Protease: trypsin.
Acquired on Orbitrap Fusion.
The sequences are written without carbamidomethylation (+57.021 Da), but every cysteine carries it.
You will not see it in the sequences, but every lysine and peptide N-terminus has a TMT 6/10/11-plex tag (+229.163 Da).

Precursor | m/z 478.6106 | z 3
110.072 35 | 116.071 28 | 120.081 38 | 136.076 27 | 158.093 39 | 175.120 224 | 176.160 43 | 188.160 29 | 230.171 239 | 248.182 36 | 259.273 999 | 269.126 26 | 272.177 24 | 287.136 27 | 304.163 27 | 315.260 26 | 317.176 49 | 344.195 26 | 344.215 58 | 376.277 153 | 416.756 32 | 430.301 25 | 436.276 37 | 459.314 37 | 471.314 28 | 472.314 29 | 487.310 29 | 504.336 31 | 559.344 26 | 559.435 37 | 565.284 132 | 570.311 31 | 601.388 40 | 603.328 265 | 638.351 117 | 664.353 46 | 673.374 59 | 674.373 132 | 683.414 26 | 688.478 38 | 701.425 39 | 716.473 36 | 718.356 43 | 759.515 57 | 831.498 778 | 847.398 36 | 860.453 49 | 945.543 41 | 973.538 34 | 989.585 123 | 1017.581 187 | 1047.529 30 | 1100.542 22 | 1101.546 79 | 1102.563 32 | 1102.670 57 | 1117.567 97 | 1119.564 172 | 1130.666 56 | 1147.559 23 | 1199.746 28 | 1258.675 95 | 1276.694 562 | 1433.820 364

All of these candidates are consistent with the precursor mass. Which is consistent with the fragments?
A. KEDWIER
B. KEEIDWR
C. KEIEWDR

Pick A, KEDWIER. b and y ions matched in the spectrum: 9 for A, 4 for B and 4 for C.

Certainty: 99%
Explained peaks: 158.093 [y1-17], 175.120 [y1], 230.171 [cleaved tag], 287.136 [y2-17], 304.163 [y2], 559.435 [a1], 603.328 [y4], 688.478 [a2], 716.473 [b2], 718.356 [y5], 831.498 [b3], 847.398 [y6], 989.585 [a4], 1017.581 [b4], 1102.670 [a5], 1130.666 [b5], 1433.820 [prec]